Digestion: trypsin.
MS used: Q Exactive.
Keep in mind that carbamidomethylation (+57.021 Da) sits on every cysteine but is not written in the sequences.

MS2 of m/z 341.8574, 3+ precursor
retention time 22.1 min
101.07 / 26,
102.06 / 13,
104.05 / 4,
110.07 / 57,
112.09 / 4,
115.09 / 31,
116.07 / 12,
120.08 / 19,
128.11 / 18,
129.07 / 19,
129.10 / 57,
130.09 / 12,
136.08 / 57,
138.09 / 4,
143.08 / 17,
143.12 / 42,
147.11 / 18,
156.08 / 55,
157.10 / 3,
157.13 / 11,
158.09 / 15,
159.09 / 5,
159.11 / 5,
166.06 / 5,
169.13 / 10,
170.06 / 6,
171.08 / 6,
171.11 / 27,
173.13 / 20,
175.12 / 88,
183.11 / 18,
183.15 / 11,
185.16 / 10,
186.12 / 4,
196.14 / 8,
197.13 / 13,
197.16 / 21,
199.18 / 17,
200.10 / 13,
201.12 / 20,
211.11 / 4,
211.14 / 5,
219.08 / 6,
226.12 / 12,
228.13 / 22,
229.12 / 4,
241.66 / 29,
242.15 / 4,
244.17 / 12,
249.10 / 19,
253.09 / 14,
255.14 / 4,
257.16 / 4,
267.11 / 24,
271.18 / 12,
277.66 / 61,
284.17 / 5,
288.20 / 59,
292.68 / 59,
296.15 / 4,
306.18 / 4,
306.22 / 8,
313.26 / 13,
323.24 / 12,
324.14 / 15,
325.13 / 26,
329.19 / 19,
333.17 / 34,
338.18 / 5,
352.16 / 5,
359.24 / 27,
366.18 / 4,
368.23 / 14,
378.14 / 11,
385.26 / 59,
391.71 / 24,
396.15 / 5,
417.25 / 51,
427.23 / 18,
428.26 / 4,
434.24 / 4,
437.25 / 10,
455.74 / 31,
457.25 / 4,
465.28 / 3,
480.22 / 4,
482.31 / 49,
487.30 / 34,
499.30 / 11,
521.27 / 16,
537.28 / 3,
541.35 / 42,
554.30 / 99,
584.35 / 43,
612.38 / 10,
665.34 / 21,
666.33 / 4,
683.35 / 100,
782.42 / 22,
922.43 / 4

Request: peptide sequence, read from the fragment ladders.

The precursor m/z of 341.8574 at charge 3+ translates to a neutral mass of 1022.550 Da.

y ladder (C-terminus first), start = water + proton (19.018):
y1 175.12: +156.10 = R
y2 288.20: +113.08 = L/I
y3 417.25: +129.05 = E
y4 554.30: +137.05 = H
y5 683.35: +129.05 = E
y6 782.42: +99.07 = V
Last y -> MH+ (whole peptide): 241.14 = possibly L/I + Q

Here is the b series, read from the N-terminus and starting from a proton (1.007):
b2 171.11: +170.10 = possibly A + V, or G + L/I
b3 242.15: +71.04 = A

These steps get as far as [gap 170.10]AVEHELR, leaving the gaps open. L stands for leucine or isoleucine, which have the same mass.

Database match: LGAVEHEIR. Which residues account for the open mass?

170.10 = LG (calculated 170.106)
Total: 1022.551 Da calculated, 1022.550 Da from the precursor.

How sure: 99%
Marked peaks:
y1: 175.12
y2: 288.20
y3: 417.25
y4: 554.30
y4(2+): 277.66
y5: 683.35
y6: 782.42
y6(2+): 391.71
y7(2+): 427.23
y8(2+): 455.74
b2: 171.11
b3: 242.15
y1-17: 158.09
y2-17: 271.18
y4-17: 537.28
y5-18: 665.34
y5-18(2+): 333.17
a2: 143.12
int GAV: 228.13
int VEH: 366.18
int EHE-18: 378.14
int EHE: 396.15
imm E: 102.06
imm H: 110.07
imm R-17: 112.09